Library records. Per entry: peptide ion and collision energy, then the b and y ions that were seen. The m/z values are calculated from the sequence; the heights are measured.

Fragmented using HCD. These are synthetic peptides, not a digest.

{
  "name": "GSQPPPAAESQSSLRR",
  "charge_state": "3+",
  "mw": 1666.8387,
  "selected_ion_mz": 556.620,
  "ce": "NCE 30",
  "productMz": [145.061,175.119,517.273,601.318,649.844,698.371],
  "rel_int": [10,20,10,170,330,999],
  "label": ["b2","y1","y9++","y11++","y12++","y13++"]
}

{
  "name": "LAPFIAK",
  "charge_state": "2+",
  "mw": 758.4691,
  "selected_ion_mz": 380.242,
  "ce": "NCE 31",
  "productMz": [147.113,185.128,218.150,288.181,331.234,429.250,478.302,575.355,646.392],
  "rel_int": [460,519,649,999,589,290,639,689,110],
  "label": ["y1","b2","y2","y5++","y3","b4","y4","y5","y6"]
}

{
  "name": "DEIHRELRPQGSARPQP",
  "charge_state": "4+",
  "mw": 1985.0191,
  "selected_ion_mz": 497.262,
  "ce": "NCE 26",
  "productMz": [116.071,245.077,497.255,497.943,543.629,581.324,624.338],
  "rel_int": [30,40,999,50,130,220,80],
  "label": ["y1","b2","b13+++","y13+++","y14+++","y15+++","y16+++"]
}

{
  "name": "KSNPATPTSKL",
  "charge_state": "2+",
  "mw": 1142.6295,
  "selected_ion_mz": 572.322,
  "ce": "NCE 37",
  "productMz": [132.102,216.134,260.197,300.161,330.177,347.229,407.737,448.277,498.267,545.329,599.315,646.377,696.367,717.414,797.415,814.467,884.447,928.510,1012.542,1015.542],
  "rel_int": [55,943,444,83,250,250,83,55,166,999,527,222,28,83,277,610,250,111,28,250],
  "label": ["y1","b2","y2","b6++","b3","y3","y8++","y4","b5","y5","b6","y6","b7","y7","b8","y8","b9","y9","b10","y10"]
}

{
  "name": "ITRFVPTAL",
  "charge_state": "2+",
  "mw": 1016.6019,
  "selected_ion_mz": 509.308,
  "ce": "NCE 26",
  "productMz": [132.102,203.139,215.139,304.187,309.192,357.719,371.240,401.239,402.242,408.242,443.761,500.308,518.309,617.377,714.430,803.477,815.477,886.515,904.525],
  "rel_int": [470,490,10,30,20,130,30,539,70,140,280,160,40,999,10,30,659,659,50],
  "label": ["y1","y2","b2","y3","b5++","b6++","b3","y4","y7++","b7++","b8++","y5","b4","b5","b6","y7","b7","b8","y8"]
}

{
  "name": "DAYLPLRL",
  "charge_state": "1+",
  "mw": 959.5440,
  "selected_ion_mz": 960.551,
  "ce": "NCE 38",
  "productMz": [187.071,288.203,350.135,463.219,498.340,560.271,611.424,774.487,829.457,845.524],
  "rel_int": [214,112,999,102,357,61,82,31,122,907],
  "label": ["b2","y2","b3","b4","y4","b5","y5","y6","b7","y7"]
}

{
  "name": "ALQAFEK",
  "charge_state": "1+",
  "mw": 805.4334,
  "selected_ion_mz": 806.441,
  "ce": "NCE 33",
  "productMz": [147.113,185.128,276.155,313.187,384.224,423.224,494.261,531.293,622.320,660.335,735.404],
  "rel_int": [230,230,210,999,699,639,569,150,200,90,90],
  "label": ["y1","b2","y2","b3","b4","y3","y4","b5","y5","b6","y6"]
}